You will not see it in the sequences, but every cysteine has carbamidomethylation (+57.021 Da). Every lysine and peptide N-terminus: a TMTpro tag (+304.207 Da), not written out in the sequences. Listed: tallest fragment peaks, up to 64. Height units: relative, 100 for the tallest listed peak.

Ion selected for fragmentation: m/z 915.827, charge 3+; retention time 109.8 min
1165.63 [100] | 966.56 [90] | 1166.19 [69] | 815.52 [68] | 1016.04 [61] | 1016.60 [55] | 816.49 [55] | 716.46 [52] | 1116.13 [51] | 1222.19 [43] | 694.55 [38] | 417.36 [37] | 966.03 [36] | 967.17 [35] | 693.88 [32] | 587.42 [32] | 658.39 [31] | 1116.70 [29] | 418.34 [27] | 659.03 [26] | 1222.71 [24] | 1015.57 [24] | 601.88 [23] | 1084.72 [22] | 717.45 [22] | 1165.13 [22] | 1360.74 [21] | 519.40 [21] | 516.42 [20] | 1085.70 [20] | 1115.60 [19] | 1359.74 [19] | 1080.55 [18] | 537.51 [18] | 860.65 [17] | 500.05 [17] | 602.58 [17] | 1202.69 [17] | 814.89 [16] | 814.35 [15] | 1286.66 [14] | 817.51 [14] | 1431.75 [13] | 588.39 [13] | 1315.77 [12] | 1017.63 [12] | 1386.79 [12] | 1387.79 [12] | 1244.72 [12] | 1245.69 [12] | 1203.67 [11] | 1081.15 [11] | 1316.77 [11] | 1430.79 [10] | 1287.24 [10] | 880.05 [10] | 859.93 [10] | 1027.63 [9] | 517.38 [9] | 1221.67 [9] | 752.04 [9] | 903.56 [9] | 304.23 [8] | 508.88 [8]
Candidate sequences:
1) ITPAESLGELADCGLVVEAVLER (almost certain)
PTMs: only the fixed ones | Calculated monoisotopic mass: 2744.4591 Da | Cleavages seen: 15 of 22 | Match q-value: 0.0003 | From protein: 3-hydroxyacyl-CoA dehydrogenase PaaC (KY5_4117, A0A291QCF9) | Species: Streptomyces formicae | Observed mass: 2744.459 Da
Fragment annotation: y2 at 304.23, y3 at 417.36, y4 at 516.42, y4 iso1 at 517.38, b2 at 519.40, y5 at 587.42, y5 iso1 at 588.39, b10++ at 658.39, b11++ at 693.88, y6 at 716.46, y6 iso1 at 717.45, y7 at 815.52, b14++ at 859.93, b6 at 903.56, b17++ at 1016.04, b7 at 1016.60, b7 iso1 at 1017.63, y9 at 1027.63, y10 at 1084.72, b19++ at 1115.60, b9 at 1202.69, b9 iso1 at 1203.67, b21++ at 1221.67, y11 at 1244.72, b10 at 1315.77, b10 iso1 at 1316.77, y12 at 1359.74, b11 at 1386.79, b11 iso1 at 1387.79, y13 at 1430.79

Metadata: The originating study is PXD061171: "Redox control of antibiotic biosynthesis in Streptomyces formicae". Taxon: Streptomyces formicae. Digestion: trypsin. Instrument and fragmentation method: Orbitrap Eclipse, CID. MS2 resolution: low (0.5 m/z tolerance).